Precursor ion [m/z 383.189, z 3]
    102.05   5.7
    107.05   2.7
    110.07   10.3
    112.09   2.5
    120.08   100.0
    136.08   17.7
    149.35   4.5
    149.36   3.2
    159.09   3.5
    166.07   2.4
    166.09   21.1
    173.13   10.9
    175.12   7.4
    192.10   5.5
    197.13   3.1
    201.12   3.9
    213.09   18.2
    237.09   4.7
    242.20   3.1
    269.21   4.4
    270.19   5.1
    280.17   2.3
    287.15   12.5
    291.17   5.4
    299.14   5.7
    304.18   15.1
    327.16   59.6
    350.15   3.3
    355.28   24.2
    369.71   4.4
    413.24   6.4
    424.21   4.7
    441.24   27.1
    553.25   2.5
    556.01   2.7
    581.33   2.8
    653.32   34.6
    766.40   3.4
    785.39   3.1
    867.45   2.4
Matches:
- FRHPDLESF (prob. 98%)
Mods: none; Monoisotopic mass: 1146.5458 Da; From protein: Fibrinogen alpha chain (FGA, A0A6J2DLB9); Protein positions: 522-530; Organism: Zalophus californianus; Neutral mass: 1146.545 Da; Peptide ends: one end was not made by the enzyme
Assigned peaks:
m/z 166.09: y1
m/z 304.18: b2
m/z 441.24: b3
m/z 653.32: b5
m/z 327.16: b5++
m/z 766.40: b6
m/z 287.15: b2-NH3
m/z 424.21: b3-NH3
m/z 413.24: a3
m/z 213.09: int. PD
m/z 350.15: int. HPD
m/z 102.05: immonium E
m/z 110.07: immonium H
m/z 112.09: immonium R-NH3
m/z 120.08: immonium F

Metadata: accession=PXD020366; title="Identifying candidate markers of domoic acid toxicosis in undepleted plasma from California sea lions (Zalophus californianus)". The sample was obtained from Zalophus californianus. Plasma diluted, reduced (DTT), alkylated (chloroacetamide), LysC/trypsin digested, C18 spin-column cleanup; nanoLC C18 65 min gradient on Orbitrap Fusion Lumos, positive mode, data-dependent HCD, high-resolution MS1 and MS2, label-free MS1 quantification. Sample conditions: material: plasma, undepleted. enzyme=trypsin. Measured on Orbitrap Fusion Lumos.